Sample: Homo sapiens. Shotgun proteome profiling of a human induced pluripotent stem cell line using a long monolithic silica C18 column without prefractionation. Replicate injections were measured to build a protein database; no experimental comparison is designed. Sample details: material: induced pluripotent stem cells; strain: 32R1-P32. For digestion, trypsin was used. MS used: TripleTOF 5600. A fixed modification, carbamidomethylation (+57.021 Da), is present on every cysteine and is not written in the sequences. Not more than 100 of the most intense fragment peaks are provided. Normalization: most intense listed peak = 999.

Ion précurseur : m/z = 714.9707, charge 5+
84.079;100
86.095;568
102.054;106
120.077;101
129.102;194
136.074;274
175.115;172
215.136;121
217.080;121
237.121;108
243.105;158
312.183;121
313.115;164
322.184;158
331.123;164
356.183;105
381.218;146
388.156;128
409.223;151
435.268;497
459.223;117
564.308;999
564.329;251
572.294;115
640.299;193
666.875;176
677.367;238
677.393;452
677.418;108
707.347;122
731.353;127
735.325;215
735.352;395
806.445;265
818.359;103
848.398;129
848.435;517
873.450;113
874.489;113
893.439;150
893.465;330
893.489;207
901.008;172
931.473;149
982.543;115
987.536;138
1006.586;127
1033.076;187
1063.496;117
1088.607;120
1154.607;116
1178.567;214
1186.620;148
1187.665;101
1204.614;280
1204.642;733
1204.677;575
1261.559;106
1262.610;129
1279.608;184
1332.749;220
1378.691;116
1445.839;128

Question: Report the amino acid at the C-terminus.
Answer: R, arginine.

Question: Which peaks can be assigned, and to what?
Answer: 84.08 is immonium K-NH3; 86.10 is immonium L/I; 102.05 is immonium E; 136.07 is immonium Y; 217.08 is internal-DT; 313.12 is internal-TND-H2O; 322.18 is y2+; 331.12 is internal-TND; 409.22 is b4+; 435.27 is y3+; 564.31 is y4+; 572.29 is b5+; 640.30 is b11++; 666.88 is y11++; 677.39 is y5+; 707.35 is a6+; 735.35 is b6+; 806.45 is y6+; 848.44 is b7+; 893.47 is y7+; 901.01 is y15++; 931.47 is b8-H2O+; 982.54 is y16++; 1033.08 is y17++; 1063.50 is b18++; 1088.61 is y18-NH3++; 1178.57 is b10+; 1204.64 is y10+; 1279.61 is b11+; 1332.75 is y11+; 1378.69 is b12+; 1445.84 is y12+

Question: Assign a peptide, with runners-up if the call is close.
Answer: IASHYYITNDTVQTYNQLLKPTLSEIELFR [0.99]

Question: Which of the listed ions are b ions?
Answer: b4, b5, b6, b7, b10, b11, b12 and b18.

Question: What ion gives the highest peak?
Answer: m/z 564.308 represents y4+, namely the last 4 residues (ELFR), charge 1+.